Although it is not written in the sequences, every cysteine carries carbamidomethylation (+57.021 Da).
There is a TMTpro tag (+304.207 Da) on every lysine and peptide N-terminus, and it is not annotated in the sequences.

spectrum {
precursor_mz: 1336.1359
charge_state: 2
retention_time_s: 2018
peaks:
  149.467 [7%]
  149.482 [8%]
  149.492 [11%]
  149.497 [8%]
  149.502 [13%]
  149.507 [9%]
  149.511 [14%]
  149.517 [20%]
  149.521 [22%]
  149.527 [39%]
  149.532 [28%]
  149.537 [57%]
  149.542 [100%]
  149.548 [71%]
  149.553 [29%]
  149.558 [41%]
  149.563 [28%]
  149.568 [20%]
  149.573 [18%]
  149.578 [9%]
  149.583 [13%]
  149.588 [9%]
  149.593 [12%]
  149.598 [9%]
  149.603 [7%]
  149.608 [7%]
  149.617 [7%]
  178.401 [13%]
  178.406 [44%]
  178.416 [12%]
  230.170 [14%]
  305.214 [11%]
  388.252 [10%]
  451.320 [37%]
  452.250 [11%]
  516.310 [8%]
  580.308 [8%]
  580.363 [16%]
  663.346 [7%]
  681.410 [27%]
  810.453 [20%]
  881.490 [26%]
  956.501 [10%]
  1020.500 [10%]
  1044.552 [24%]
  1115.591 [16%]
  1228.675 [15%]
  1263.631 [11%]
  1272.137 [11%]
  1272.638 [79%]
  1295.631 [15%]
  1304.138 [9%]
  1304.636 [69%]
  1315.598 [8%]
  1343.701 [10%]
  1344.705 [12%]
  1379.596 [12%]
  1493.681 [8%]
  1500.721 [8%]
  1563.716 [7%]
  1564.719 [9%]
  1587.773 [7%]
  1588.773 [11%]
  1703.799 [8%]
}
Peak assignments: cleaved tag = 305.214, y(1) = 451.320, b(1) = 452.250, b(2)-CH4SO = 516.310, b(2) = 580.308, y(2) = 580.363, y(9)-H2O++ = 663.346, y(3) = 681.410, y(4) = 810.453, y(5) = 881.490, b(6)-CH4SO = 1020.500, y(6) = 1044.552, y(7) = 1115.591, y(8) = 1228.675, p-CH4SO++ = 1304.138, y(9) = 1343.701, y(9) iso1 = 1344.705, b(9)-CH4SO = 1379.596, b(11)-CH4SO = 1563.716, b(11)-CH4SO iso1 = 1564.719, y(11) = 1587.773, y(11) iso1 = 1588.773
Sequence: M[+15.9949]QM[+15.9949]LEDEDDLAYAETEK
Chance of being right: 99%
PTMs: oxidation on M1 and oxidation on M3
Calculated monoisotopic mass: 2670.2538 Da
Species: Homo sapiens
Measured neutral mass: 2670.257 Da

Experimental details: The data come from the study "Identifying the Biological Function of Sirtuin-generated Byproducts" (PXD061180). Sample from Homo sapiens. Sample conditions: strain: HCT116; material: cell lysate; extract: soluble fraction after 48-58 °C heat gradient; multiplexed treatments: water control, O-acetyl-ADP-ribose, ADP-ribose, nicotinamide, NAD, AMP (1 mM each). Cleaved with trypsin. Spectra were recorded on Orbitrap Fusion Lumos using HCD fragmentation.